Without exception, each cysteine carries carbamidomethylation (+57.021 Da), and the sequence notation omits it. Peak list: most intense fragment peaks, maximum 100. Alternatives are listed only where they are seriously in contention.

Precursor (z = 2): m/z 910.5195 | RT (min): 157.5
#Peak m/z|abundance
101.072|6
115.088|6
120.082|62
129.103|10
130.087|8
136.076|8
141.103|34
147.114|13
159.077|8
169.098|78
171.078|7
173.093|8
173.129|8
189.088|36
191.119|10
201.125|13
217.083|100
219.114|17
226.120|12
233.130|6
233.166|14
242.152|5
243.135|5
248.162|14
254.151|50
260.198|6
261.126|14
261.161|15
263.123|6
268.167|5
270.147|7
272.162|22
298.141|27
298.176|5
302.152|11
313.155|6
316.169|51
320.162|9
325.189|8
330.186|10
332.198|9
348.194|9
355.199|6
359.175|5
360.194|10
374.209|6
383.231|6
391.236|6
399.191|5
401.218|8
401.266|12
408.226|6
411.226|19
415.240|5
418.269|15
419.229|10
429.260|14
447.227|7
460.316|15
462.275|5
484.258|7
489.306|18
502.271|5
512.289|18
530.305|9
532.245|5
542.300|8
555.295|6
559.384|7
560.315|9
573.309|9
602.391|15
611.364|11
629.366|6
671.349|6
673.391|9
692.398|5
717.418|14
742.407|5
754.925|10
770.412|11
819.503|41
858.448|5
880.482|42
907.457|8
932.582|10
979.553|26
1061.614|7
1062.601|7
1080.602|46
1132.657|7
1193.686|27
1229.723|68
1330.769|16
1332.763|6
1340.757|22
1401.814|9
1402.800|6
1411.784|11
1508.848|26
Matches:
#1 ASLFATPAELPYVSLLK, probability 99%
PTMs: none | Matched intensity: 36% | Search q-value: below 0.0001 | Measured neutral mass: 1819.024 Da | Order not shown by the fragments: A1-S2, A8-E9, P11-Y12, S14-L15
Peaks accounted for: 120.082: Imm-F, 129.103: y1-18, 130.087: y1-17, 136.076: Imm-Y, 147.114: y1, 159.077: b2, 254.151: b3-18, 260.198: y2, 270.147: int. ATP, 272.162: b3, 298.141: int. PAE, 302.152: int. FAT-18, 320.162: int. FAT, 330.186: int. SLF-18, 332.198: int. LFA, 348.194: int. SLF, 360.194: int. PYV, 374.209: int. LPY, 391.236: a4, 399.191: int. TPAE, 401.218: b4-18, 411.226: int. PAEL, 419.229: b4, 447.227: int. PYVS, 460.316: y4, 559.384: y5, 560.315: int. PYVSL, 573.309: b6-18, 673.391: int. PYVSLL, 692.398: y13-18^2, 819.503: y7, 932.582: y8, 1132.657: y10, 1229.723: y11, 1330.769: y12, 1401.814: y13

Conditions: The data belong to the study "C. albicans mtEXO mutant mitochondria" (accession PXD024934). Taxonomy: Candida albicans. The sample: material: isolated mitochondria; extract: FASP trypsin digest. Digestion protease: trypsin. Instrument: LTQ Orbitrap Elite, HCD.